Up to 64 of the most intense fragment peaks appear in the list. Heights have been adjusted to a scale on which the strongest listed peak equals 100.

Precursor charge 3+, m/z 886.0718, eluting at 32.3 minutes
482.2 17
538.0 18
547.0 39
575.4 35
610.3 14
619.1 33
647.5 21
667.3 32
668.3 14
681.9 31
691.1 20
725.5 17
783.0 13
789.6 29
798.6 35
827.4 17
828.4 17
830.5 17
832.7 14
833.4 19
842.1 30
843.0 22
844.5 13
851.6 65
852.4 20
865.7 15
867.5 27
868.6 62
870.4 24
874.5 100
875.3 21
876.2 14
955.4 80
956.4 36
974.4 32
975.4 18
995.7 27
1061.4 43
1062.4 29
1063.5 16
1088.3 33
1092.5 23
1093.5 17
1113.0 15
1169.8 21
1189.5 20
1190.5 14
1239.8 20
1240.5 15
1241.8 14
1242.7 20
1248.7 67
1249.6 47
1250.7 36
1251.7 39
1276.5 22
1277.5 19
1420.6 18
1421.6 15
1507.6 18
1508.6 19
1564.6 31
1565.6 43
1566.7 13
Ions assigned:
- 482.2: y_4
- 610.3: y_5 +Q
- 667.3: y_6 +G
- 830.5: y_7 +Y
- 974.4: y_9 +SG
- 1061.4: y_10 +S
- 1189.5: y_11 +Q
- 1276.5: y_12 +S
- 1420.6: y_14 +GS
- 1507.6: y_15 +S
- 1564.6: y_16 +G
- 783.0: y_16++
- 851.6: y_17++ +H
- 827.4: b_5
- 955.4: b_6 +Q
- 1092.5: b_7 +H
- 547.0: b_7++
- 575.4: b_8++ +G
- 619.1: b_9++ +S
- 647.5: b_10++ +G
- 691.1: b_11++ +S
- 798.6: b_13++ +SQ
- 842.1: b_14++ +S
- 995.7: b_17++ +SGY
- 1088.3: b_19++ +GQ
- 1169.8: b_20++ +Y
- 1241.8: b_22++ +GS
- 870.4: y_8-NH3
- 725.5: b_12-H2O++
- 833.4: b_14-NH3++ or b_14-H2O++
- 668.3: y_6 iso1
- 956.4: b_6 iso1
- 975.4: y_9 iso1
- 1062.4: y_10 iso1
- 1093.5: b_7 iso1
- 1190.5: y_11 iso1
- 1277.5: y_12 iso1
- 1421.6: y_14 iso1
- 1508.6: y_15 iso1
Suggested sequence: [TMTpro]-QSSYGQHGSGSSQSSGYGQYGSR (prob. 99%)
Chemical formula: C103[13C]7H163N33[15N]2O42
Precursor mass error: +2.5 ppm
Bond coverage: 16 of 22
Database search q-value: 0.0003
Taxon: Homo sapiens
Observed mass: 2655.194 Da
Stretches of unproven order: Q1-G5, S15-G16, G21-S22

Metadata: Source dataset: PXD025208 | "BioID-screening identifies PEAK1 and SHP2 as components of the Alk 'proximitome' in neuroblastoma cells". The sample was obtained from Homo sapiens. The study used BioID proximity labelling to identify proteins near the receptor tyrosine kinase ALK in neuroblastoma cells. Cells expressing inducible ALK-BirA* fusions were stimulated with ALKAL ligands with or without the ALK inhibitor lorlatinib. Biotinylated proteins were pulled down and quantified by TMT multiplexing. Recorded for this sample: strain: neuroblastoma cell line expressing inducible ALK-BirA*; material: cells; extract: streptavidin pull-down of biotinylated proteins. Digestion protease: trypsin. Acquired on Orbitrap Fusion Lumos with CID. Expect fragment mass errors of up to 0.5 m/z.